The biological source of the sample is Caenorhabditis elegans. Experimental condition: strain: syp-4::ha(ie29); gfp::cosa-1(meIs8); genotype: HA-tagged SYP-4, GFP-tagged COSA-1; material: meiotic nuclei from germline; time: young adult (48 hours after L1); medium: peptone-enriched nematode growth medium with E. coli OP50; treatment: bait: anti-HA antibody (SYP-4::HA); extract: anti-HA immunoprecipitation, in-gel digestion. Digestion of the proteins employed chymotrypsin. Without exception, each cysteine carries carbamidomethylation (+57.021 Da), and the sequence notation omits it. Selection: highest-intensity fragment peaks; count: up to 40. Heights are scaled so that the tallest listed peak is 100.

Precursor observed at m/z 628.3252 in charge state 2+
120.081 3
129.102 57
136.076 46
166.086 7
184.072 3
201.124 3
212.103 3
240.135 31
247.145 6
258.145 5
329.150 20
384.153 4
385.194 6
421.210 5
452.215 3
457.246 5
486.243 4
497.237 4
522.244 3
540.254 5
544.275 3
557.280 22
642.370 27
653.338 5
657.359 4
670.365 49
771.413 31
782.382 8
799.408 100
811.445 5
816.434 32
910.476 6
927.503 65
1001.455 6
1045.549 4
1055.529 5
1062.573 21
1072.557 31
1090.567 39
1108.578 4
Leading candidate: NNRTAIEKYF [99%]
Monoisotopic mass: 1254.6357 Da
Error: +0.1 ppm
Backbone bonds with an ion: 7 of 9
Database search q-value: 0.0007
Species: Caenorhabditis elegans
Residues the ladder does not order: N1-R3
Marked peaks:
ion	m/z
immonium F	120.081
immonium Y	136.076
y1	166.086
internal EK-H2O	240.135
internal EK	258.145
y2	329.150
b3	385.194
internal EKY	421.210
y3	457.246
b4	486.243
b5-NH3	540.254
b5	557.280
a6	642.370
b6-NH3	653.338
b6	670.365
a7	771.413
b7-NH3	782.382
b7	799.408
b8-NH3	910.476
b8	927.503
a9	1062.573
b9-H2O	1072.557
b9	1090.567